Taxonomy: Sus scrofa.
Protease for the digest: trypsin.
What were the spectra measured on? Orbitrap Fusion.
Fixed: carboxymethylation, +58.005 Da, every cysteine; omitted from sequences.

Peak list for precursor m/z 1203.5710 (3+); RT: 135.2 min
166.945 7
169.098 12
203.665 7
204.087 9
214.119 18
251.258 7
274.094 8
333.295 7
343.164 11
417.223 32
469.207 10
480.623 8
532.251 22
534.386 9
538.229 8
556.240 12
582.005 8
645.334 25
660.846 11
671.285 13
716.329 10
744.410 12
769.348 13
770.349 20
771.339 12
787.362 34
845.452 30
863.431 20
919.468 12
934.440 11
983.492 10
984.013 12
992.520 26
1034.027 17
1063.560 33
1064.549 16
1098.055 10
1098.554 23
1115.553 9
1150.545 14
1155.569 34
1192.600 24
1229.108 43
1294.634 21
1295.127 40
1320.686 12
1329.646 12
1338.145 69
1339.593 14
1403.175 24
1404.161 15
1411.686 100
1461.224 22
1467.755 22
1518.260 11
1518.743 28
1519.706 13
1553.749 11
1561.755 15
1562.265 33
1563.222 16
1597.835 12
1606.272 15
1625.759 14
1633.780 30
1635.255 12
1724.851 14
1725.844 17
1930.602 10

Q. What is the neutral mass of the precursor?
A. 3607.691 Da = 3 × (m/z − 1.00728).

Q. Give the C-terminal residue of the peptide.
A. That is arginine (R).

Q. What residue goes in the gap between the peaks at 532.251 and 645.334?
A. Between the peaks lies a gap of 113.083, matching leucine or isoleucine (L/I), for which the residue mass is 113.084.

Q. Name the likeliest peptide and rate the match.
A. AAAEGSSNVFSMFDQTQIQEFKEAFTVIDQNR
Assignment confidence: 99%

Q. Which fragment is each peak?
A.
214.119 → b3
343.164 → b4
417.223 → y3
469.207 → b6-H2O
532.251 → y4
556.240 → b7-H2O
645.334 → y5
660.846 → y11²⁺
744.410 → y6
769.348 → b9-H2O
787.362 → b9
845.452 → y7
919.468 → y15²⁺
934.440 → b10
983.492 → y16²⁺
992.520 → y8
1034.027 → y17²⁺
1063.560 → y9
1098.055 → y18²⁺
1098.554 → y18²⁺ 13C
1155.569 → y19²⁺
1192.600 → y10
1229.108 → y20²⁺
1294.634 → y21²⁺
1295.127 → y21²⁺ 13C
1320.686 → y11
1329.646 → y22-NH3²⁺
1338.145 → y22²⁺
1403.175 → y23-NH3²⁺
1411.686 → y23²⁺
1461.224 → y24²⁺
1467.755 → y12
1518.260 → y25²⁺
1561.755 → y26²⁺
1562.265 → y26²⁺ 13C
1633.780 → y28²⁺
1724.851 → y14
1725.844 → y14 13C